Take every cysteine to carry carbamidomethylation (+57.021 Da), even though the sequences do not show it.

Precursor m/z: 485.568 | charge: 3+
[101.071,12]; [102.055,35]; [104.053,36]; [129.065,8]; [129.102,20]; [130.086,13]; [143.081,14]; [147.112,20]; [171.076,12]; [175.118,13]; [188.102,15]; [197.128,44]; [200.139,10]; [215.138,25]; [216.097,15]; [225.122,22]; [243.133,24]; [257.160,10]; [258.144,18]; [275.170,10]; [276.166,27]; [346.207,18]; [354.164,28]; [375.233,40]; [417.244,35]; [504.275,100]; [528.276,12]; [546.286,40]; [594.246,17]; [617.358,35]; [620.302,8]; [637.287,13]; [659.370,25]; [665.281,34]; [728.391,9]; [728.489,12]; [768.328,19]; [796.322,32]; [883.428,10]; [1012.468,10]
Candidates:
1. NTNLEAMLEAAQK, carrying a sodium ion in place of a proton (+21.982 Da) at an undetermined site: fairly high
Protein: Major antigen-like (LOC116302485, A0A6P8ILG1)
Protein positions: 516-528
Neutral mass: 1453.682 Da
Interpreted peaks: 147.112 [y1], 275.170 [y2], 346.207 [y3], 417.244 [y4], 546.286 [y5], 659.370 [y6], 1012.468 [y9], 620.302 [y11 2+], 216.097 [b2], 594.246 [b5], 665.281 [b6], 796.322 [b7], 129.102 [y1-H2O], 130.086 [y1-NH3], 257.160 [y2-H2O], 258.144 [y2-NH3], 528.276 [y5-H2O], 188.102 [a2], 637.287 [a6], 768.328 [a7], 101.071 [Imm-Q], 102.055 [Imm-E], 104.053 [Imm-M]

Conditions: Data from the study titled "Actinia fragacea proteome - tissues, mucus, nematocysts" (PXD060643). Sample: Actinia fragacea. Recorded for this sample: extract: SDT buffer protein extract, trypsin digest. Protease used: trypsin. Run on Q Exactive HF, fragmented with HCD.